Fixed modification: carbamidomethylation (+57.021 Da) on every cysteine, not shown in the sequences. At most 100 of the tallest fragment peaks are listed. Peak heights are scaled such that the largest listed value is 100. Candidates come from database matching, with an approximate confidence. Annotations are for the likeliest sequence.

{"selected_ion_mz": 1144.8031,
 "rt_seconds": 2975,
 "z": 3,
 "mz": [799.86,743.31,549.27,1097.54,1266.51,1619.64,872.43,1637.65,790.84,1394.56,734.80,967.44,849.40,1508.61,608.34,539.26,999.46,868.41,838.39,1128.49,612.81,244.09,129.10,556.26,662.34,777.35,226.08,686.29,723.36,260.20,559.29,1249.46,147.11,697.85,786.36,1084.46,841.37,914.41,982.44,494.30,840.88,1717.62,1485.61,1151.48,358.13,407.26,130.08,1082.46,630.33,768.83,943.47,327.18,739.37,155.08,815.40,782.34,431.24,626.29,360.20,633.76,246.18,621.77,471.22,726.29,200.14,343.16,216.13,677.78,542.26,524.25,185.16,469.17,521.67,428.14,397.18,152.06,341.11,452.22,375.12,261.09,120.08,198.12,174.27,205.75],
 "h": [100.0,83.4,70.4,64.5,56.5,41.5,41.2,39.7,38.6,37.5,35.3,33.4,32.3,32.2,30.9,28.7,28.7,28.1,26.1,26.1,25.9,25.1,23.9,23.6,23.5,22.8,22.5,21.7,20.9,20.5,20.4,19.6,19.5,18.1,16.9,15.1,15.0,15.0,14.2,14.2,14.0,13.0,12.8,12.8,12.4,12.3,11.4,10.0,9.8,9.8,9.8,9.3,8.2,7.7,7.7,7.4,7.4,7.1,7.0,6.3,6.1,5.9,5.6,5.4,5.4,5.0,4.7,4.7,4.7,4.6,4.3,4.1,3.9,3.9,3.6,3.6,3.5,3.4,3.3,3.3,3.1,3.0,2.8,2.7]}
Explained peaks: 147.11 -> y1, 260.20 -> y2, 407.26 -> y3, 494.30 -> y4, 608.34 -> y5, 723.36 -> y6, 838.39 -> y7, 967.44 -> y8, 1082.46 -> y9, 1249.46 -> y10, 216.13 -> b2, 539.26 -> b5, 626.29 -> b6, 739.37 -> b7, 868.41 -> b8, 999.46 -> b9, 1128.49 -> b10, 621.77 -> b11^2+, 686.29 -> b12^2+, 1485.61 -> b13, 743.31 -> b13^2+, 799.86 -> b14^2+, 849.40 -> b15^2+, 129.10 -> y1-18, 130.08 -> y1-17, 1151.48 -> y10-98, 1266.51 -> y11-98, 633.76 -> y11-98^2+, 1394.56 -> y13-98, 1508.61 -> y14-98, 1637.65 -> y15-98, 1717.62 -> y15-18, 198.12 -> b2-18, 982.44 -> b9-17, 677.78 -> b12-17^2+, 734.80 -> b13-17^2+, 790.84 -> b14-18^2+, 840.88 -> b15-17^2+, 226.08 -> int(EN-18), 244.09 -> int(EN), 358.13 -> int(NEN), 471.22 -> int(NENL), 120.08 -> F immonium
Top hit: SKEGHSLEMENENLVENGADS(+79.97)DEDDNSFLK, almost certain
Modified residues: phosphorylation on S21 | Elemental formula: C136H211N38O62PS | Calculated monoisotopic mass: 3431.3984 Da | Precursor error: -3.2 ppm | Protein's organism: Homo sapiens | Measured neutral mass: 3431.387 Da

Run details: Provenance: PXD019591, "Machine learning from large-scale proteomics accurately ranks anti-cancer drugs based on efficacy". The sample material stems from Homo sapiens. Experimental condition: material: cancer cell line. Peptides were generated by digestion with trypsin. Acquisition was done on Q Exactive Plus.